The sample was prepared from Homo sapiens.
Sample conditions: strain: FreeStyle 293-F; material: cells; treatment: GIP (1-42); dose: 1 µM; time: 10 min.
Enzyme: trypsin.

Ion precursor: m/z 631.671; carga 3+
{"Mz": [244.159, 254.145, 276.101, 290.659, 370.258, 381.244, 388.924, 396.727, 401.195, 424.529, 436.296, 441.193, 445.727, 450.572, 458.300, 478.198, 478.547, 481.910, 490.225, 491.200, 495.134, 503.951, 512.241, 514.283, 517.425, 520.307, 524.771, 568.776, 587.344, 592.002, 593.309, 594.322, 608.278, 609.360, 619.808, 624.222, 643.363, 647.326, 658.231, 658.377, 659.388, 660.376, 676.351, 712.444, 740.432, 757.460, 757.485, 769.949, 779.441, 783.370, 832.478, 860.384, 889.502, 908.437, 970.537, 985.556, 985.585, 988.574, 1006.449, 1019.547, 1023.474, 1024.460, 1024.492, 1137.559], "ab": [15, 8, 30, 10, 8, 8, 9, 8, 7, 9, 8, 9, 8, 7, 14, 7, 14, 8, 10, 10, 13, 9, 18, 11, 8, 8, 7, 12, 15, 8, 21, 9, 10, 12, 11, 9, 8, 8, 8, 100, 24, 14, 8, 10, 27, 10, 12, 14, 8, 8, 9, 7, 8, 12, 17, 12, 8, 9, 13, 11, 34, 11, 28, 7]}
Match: (cam)-GLEHVTVDDLVAEITPK
Confidence: speculative
Other possibilities: GLEH(cam)VTVDDLVAEITPK - speculative
These differ only in where the modification sits.
Precursor neutral mass: 1891.991 Da
Labelled peaks for the first candidate:
445.727  b(8)-H2O²⁺
458.300  y(4)
512.241  b(9)²⁺
568.776  b(10)²⁺
587.344  y(5)
593.309  b(5)
658.377  y(6)
676.351  b(6)-H2O
740.432  y(7)-NH3
757.460  y(7)
908.437  b(8)
985.556  y(9)
1023.474  b(9)